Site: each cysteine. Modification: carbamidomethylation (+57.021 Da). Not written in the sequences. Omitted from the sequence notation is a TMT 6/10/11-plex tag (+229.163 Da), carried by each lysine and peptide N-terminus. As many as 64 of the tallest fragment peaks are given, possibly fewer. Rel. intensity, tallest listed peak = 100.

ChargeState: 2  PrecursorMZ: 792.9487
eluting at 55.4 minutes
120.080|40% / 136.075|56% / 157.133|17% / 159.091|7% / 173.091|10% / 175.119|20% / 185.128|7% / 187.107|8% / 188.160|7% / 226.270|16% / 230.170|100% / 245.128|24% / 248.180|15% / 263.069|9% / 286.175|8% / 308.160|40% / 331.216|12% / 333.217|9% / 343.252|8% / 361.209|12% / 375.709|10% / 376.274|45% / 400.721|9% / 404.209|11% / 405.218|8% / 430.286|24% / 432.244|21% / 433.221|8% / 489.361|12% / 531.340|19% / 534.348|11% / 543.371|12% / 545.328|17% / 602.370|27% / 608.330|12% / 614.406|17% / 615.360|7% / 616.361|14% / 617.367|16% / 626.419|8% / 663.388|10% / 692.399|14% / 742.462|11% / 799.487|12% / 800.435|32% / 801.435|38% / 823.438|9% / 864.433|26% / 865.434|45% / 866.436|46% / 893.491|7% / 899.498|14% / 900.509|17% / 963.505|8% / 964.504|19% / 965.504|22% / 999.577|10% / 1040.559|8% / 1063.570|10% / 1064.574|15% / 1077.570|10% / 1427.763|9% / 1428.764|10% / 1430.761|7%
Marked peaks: 376.274 is y1 +K; 534.348 is y3 +GT; 663.388 is y4 +E; 893.491 is y6 +MV; 1040.559 is y7 +F; 361.209 is b1 +M; 432.244 is b2 +A; 545.328 is b3 +L; 692.399 is b4 +F; 823.438 is b5 +M; 333.217 is a1; 120.080 is immonium F; 230.170 is intact tag
Interpretation: MALFMVEGTK (confidence 99%)
Calculated mass: 1583.8821 Da | Precursor mass error: +0.5 ppm | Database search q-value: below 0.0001 | Protein's organism: Homo sapiens | Precursor neutral mass: 1583.883 Da | Residues whose order the peaks leave open: G8-T9

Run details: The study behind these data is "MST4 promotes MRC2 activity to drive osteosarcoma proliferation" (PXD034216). The analysed material came from Homo sapiens. Sample details: strain: SaOS-2; material: osteosarcoma cells; tmt mix: MST4 overexpression and empty vector control, three replicates each. The peptides come from proteins digested with trypsin. Instrument: Orbitrap Fusion, HCD.